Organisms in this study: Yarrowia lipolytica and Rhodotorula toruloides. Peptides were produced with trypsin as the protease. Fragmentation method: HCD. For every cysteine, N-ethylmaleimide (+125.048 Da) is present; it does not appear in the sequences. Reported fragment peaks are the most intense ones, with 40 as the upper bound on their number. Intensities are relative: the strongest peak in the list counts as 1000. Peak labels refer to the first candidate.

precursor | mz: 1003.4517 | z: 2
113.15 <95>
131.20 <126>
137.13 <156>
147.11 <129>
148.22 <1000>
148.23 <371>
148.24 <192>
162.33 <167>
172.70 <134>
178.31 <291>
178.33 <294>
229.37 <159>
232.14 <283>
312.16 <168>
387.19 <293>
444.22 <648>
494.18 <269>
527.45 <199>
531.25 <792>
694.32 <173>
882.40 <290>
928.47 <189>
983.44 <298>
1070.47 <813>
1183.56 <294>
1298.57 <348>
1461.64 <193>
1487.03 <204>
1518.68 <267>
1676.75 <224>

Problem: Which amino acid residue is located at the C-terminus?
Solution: Arginine, written R.

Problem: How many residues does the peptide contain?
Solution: It has 19 residues.

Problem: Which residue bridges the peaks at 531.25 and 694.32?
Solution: gap=163.07; residue=tyrosine (Y); residue mass=163.06

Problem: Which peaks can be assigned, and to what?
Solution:
  232.14 y2
  444.22 y4
  531.25 y5
  694.32 y6
  882.40 y8
  983.44 y9
  1070.47 y10
  1183.56 y11
  1298.57 y12
  1461.64 y13
  1518.68 y14
  1676.75 y16
  387.19 b4
  312.16 b3-H2O

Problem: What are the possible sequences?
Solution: [Acetyl]-SSIGTGYDLSTSTYSPDGR (firm)